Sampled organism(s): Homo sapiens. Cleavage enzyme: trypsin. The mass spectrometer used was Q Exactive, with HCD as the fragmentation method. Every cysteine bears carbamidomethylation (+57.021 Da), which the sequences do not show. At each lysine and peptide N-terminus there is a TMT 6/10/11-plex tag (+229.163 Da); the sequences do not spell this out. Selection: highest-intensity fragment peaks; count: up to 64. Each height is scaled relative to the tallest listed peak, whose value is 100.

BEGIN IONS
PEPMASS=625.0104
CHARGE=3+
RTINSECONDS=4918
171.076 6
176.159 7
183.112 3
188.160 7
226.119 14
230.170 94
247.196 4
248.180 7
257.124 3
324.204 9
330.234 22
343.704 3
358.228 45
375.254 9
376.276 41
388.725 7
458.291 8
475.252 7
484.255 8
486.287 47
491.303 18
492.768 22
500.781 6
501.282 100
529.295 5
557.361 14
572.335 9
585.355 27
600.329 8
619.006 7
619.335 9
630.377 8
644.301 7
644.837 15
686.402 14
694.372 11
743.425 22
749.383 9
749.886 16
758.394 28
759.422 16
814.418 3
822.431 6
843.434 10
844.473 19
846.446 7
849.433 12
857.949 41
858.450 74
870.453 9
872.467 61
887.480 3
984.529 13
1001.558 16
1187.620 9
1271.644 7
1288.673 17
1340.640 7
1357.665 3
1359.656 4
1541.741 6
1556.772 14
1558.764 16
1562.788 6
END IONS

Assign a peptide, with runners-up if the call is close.
1. QQVTGEPQERDK (confidence 0.99)

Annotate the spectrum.
226.119,internal-PQ
230.170,intact tag
324.204,y3++
330.234,a1
358.228,b1
376.276,y1
388.725,y4++
458.291,a2
486.287,b2
491.303,y2
492.768,y6-NH3++
501.282,y6++
557.361,a3
585.355,b3
619.006,parent-H2O+++
619.335,parent-NH3+++
630.377,y3-NH3
644.837,y9++
686.402,b4
694.372,y10++
743.425,b5
749.383,b11++
749.886,y11-NH3++
758.394,y11++
759.422,y4-NH3
844.473,a6
872.467,b6
887.480,y5-NH3
984.529,y6-NH3
1001.558,y6
1187.620,y8
1271.644,y9-NH3
1288.673,y9

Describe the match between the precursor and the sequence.
The calculated value is m/z 625.0108, and the resulting error is -0.7 ppm.

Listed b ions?
b1, b2, b3, b4, b5, b6 and b11.

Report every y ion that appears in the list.
y1, y2, y3, y4, y6, y8, y9, y10 and y11.